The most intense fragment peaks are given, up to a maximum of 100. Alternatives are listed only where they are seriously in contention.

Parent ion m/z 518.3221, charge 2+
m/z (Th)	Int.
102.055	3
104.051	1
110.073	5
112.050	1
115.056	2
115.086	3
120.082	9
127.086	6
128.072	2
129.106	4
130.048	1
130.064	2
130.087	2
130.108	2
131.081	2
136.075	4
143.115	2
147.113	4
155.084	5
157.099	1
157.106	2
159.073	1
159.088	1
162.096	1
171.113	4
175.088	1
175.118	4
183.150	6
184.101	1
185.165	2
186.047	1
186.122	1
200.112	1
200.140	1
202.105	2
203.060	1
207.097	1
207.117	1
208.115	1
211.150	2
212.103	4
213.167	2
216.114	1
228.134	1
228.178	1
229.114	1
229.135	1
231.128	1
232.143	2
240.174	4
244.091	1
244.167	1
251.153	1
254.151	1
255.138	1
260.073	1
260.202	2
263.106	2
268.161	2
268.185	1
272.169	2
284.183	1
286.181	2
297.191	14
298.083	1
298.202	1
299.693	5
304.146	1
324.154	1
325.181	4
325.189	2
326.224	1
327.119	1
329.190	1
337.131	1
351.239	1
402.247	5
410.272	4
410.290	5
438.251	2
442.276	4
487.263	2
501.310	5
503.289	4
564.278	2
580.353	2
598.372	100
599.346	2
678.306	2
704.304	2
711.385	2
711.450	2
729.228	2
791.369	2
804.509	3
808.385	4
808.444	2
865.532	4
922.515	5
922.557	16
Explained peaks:
ion	m/z
y1 +R	175.118
y2 +G	232.143
y4 +GI	402.247
y5 +V	501.310
y6 +P	598.372
y6^2	299.693
y7 +I	711.450
y9 +GP	865.532
y10 +G	922.557
b2 +IG	171.113
b3 +G	228.134
b4 +P	325.189
b9	804.509
a2	143.115
a3	200.140
a4	297.191
internal GP-CO	127.086
internal GP	155.084
internal VG	157.099
internal GGP	212.103
internal PVG	254.151
Top candidate: IGGPIPVGIGR, confident
Mods: none | Calculated monoisotopic mass: 1034.6237 Da | Mass error: +5.8 ppm | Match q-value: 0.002 | Neutral mass: 1034.630 Da | Order not fixed by the main ion series: G8-I9

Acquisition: The sample is from Cannabis sativa. Recorded for this sample: material: hypocotyl; treatment: control. Proteins were proteolysed with trypsin. The mass spectrometer used was TripleTOF 6600, with CID as the fragmentation method.